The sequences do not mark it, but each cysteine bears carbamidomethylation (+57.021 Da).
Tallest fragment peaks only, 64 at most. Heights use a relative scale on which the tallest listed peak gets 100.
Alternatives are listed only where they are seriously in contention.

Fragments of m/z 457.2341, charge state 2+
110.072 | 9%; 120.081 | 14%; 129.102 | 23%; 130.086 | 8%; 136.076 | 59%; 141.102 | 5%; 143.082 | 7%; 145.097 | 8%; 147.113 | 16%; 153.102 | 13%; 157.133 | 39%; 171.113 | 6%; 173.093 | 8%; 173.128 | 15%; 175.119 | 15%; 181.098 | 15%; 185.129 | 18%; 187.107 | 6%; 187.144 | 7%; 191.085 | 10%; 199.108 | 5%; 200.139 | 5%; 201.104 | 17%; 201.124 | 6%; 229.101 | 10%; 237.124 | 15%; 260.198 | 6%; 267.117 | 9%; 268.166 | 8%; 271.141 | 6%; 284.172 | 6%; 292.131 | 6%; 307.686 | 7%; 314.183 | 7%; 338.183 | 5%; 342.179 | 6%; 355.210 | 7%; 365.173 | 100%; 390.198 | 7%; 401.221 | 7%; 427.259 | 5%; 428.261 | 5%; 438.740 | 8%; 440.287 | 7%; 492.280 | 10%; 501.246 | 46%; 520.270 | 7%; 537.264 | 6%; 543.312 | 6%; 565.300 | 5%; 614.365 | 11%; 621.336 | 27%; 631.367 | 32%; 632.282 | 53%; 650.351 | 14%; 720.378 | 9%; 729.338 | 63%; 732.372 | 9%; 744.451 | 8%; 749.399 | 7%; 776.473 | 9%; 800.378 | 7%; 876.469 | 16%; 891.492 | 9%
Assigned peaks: {"175.119": "y1", "338.183": "y2", "501.246": "y3", "632.282": "y4", "729.338": "y5", "365.173": "y5++", "800.378": "y6", "185.129": "b2", "157.133": "a2", "201.104": "internal PM-CO", "229.101": "internal PM", "136.076": "immonium Y"}
Sequence: LAPMYYR (0.99)
PTMs: none; Elemental formula: C43H64N10O10S; Calculated mass: 912.4528 Da; Precursor error: +1.0 ppm; Matched intensity: 47%; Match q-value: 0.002; Neutral mass: 912.454 Da; Specificity: one end was not made by the enzyme; Residues the ladder does not order: none

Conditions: Species: Mus musculus. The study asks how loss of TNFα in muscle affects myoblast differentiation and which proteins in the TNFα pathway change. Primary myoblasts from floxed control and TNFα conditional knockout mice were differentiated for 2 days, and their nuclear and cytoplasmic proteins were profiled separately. Sample conditions: material: primary myoblasts; genotype: floxed control (Tnf flox); time: 2 days differentiation; extract: cytoplasmic protein fraction. Digestion of the proteins employed trypsin. Precursors were fragmented using HCD; instrument: Orbitrap Exploris 480.